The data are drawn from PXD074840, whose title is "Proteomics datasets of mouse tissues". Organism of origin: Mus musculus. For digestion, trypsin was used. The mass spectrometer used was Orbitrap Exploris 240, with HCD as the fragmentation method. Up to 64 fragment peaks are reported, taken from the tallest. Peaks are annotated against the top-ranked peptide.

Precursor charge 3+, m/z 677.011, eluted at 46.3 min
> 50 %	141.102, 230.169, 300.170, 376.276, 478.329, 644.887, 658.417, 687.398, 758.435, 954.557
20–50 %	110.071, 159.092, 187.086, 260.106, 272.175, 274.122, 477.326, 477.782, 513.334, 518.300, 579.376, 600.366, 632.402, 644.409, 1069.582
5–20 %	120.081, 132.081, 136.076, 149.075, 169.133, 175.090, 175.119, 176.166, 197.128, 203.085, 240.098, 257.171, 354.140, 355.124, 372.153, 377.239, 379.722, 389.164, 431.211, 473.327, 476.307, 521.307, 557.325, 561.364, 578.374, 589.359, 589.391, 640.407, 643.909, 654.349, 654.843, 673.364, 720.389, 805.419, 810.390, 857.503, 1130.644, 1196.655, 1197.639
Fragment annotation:
- 110.071: Imm-H
- 159.092: Imm-W
- 169.133: internal PV-28
- 175.090: internal MA-28
- 197.128: internal PV
- 203.085: internal MA
- 230.169: tag ion
- 257.171: y(2)^2
- 260.106: internal MQ
- 272.175: a(2)
- 274.122: internal MAA
- 300.170: b(2)
- 372.153: internal QQD
- 376.276: y(1)
- 379.722: y(5)^2
- 389.164: internal WMA
- 431.211: b(3)
- 477.782: y(7)^2
- 513.334: y(2)
- 600.366: y(3)
- 654.349: y(10)-18^2
- 654.843: y(10)-17^2
- 687.398: y(4)
- 758.435: y(5)
- 857.503: y(6)
- 954.557: y(7)
- 1069.582: y(8)
- 1197.639: y(9)
Best match: LWMAAMQQDPVASSHK(+229.16) (0.99)
Molecular formula: C86[13C]4H142N23[15N]O25S2
Calculated mass: 2028.0124 Da
Matched intensity: 56%
Bond coverage: 11 of 15
Source protein: Glutathione S-transferase omega-1 (Gsto1, O09131)
Protein positions: 200-215
Protein's organism: Mus musculus
Neutral mass: 2028.011 Da
Residues whose order the peaks leave open: L1-W2, A4-Q7